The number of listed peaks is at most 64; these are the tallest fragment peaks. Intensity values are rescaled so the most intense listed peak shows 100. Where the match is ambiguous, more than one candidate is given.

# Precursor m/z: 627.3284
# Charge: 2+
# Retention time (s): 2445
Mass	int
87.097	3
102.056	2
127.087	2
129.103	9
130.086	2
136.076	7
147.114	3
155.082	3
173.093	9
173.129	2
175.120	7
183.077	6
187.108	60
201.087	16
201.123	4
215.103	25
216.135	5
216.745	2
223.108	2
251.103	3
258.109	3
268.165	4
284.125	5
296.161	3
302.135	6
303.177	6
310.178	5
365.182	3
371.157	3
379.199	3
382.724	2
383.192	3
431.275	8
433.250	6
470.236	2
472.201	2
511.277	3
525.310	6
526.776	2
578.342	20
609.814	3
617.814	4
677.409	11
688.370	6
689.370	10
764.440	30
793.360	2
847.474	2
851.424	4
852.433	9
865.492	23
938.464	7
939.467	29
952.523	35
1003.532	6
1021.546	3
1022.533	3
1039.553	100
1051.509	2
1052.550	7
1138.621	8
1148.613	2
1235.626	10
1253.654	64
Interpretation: DVSSTSVFKQR, probability 0.99
Elemental formula: C53H88N16O19; Mass error: +0.9 ppm; Protein match: Protein Niban 2 (NIBAN2, Q96TA1); Residues: 422-432; Organism: Homo sapiens; Observed mass: 1252.642 Da
Peak annotations:
y1	175.12
a2	187.11
b2	215.10
b3-H2O	284.13
b3	302.14
y2	303.18
b4-H2O	371.16
y6^2	382.72
y3	431.28
y7^2	433.25
b5-H2O	472.20
y9-H2O^2	511.28
y4	578.34
y5	677.41
y6	764.44
y7-H2O	847.47
y7	865.49
y8	952.52
y9-H2O	1021.55
y9-NH3	1022.53
y9	1039.55
y10	1138.62
p	1253.65

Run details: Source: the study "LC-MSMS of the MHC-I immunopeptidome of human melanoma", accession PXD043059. Species sampled: Homo sapiens. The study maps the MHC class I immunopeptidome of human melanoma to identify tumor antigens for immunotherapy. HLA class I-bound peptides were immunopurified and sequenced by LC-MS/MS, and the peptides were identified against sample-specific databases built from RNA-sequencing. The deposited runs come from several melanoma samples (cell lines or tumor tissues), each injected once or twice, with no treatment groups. Recorded for this sample: extract: MHC class I immunoprecipitated peptides. Digestion protocol: none (no protease). MS/MS acquired on orbitrap.